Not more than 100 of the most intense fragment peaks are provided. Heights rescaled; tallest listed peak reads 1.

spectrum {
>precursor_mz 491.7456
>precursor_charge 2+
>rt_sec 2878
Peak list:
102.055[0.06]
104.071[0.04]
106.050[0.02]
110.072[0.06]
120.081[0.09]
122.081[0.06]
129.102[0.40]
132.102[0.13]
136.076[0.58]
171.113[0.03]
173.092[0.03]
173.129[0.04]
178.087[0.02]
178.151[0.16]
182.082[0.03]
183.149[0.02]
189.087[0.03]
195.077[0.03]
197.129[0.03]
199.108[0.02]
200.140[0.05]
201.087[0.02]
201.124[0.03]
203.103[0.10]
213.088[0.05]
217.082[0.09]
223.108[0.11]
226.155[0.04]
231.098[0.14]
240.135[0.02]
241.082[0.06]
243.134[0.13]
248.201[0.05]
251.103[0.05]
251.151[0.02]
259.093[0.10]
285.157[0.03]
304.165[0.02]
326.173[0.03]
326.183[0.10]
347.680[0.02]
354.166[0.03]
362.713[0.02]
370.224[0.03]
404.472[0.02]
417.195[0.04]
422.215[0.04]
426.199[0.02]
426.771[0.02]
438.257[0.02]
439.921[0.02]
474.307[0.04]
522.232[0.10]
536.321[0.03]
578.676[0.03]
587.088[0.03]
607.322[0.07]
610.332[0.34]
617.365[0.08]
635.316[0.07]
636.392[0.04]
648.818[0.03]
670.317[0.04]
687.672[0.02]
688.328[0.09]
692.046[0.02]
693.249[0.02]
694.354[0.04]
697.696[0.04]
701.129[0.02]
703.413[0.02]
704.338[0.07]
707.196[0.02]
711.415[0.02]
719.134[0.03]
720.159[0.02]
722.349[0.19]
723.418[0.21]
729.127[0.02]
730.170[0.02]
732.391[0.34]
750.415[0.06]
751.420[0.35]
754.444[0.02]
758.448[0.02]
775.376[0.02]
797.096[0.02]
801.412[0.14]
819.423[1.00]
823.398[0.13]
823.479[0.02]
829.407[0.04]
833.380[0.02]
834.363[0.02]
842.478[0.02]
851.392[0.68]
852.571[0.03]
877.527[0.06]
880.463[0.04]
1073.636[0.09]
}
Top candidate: YSDRISEL
P(correct): 99%
Formula: C42H67N11O16
Monoisotopic mass: 981.4767 Da
Bonds covered: 7 of 7
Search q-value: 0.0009
Residues the ladder does not order: none
Assignments: 819.423 y7 | 851.392 b7 | 136.076 imm Y | 732.391 y6 | 722.349 b6 | 801.412 y7-H2O | 243.134 y2-H2O | 823.398 a7 | 132.102 y1 | 223.108 a2 | 522.232 b4 | 217.082 internal SE | 617.365 y5 | 704.338 b6-H2O | 607.322 a5 | 635.316 b5 | 102.055 imm E | 251.103 b2 | 173.129 internal IS-CO | 417.195 b7-H2O++ | 694.354 a6 | 189.087 internal SE-CO | 201.124 internal IS | 834.363 b7-NH3 | 426.199 b7++ | 833.380 b7-H2O

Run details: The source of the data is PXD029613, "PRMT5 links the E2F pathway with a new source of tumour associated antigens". The specimen is from Homo sapiens. Immunopeptidomics of HLA class I peptides from HCT116 colon cancer cells treated with the PRMT5 inhibitor T1-44 or DMSO vehicle. The aim is to find retained-intron-derived peptides presented on MHC class I after PRMT5 inhibition. Conditions of this sample: strain: HCT116; material: colon cancer cells. Protease: none. Instrument used: Orbitrap Fusion Lumos.